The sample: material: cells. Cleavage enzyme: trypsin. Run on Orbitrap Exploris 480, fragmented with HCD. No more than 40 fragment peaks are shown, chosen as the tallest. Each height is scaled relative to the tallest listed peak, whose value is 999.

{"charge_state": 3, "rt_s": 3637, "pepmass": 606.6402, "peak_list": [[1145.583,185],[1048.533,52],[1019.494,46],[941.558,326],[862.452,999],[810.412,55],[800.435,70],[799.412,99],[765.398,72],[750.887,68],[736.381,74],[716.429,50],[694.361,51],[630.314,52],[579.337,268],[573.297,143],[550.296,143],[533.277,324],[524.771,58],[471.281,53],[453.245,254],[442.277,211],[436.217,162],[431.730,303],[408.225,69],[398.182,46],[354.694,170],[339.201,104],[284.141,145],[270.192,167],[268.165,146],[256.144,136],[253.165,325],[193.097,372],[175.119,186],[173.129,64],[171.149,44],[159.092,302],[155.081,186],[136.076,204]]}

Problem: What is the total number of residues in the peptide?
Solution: Residue count: 17.

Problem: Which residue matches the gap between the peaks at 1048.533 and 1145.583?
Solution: Between the peaks lies a gap of 97.050, matching proline (P), for which the residue mass is 97.053.

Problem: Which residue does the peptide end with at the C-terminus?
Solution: Arginine, symbol R.

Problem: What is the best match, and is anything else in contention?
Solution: GYPGLANPWPADHPGLR
Posterior probability: 0.99

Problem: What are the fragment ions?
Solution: 136.08 (imm Y), 155.08 (internal-PG), 159.09 (imm W), 175.12 (y1), 193.10 (a2), 256.14 (internal-PW-CO), 268.17 (internal-PGL), 270.19 (y2-H2O), 284.14 (internal-PW), 339.20 (internal-PGLA), 398.18 (internal-NPW), 431.73 (y8^2+), 442.28 (y4), 453.25 (internal-PGLAN), 524.77 (y9^2+), 533.28 (y15^3+), 550.30 (internal-PGLANP), 573.30 (y10^2+), 579.34 (y5), 630.31 (y11^2+), 694.36 (y6), 750.89 (y14^2+), 765.40 (y7), 799.41 (y15^2+), 862.45 (y8), 1048.53 (y9), 1145.58 (y10)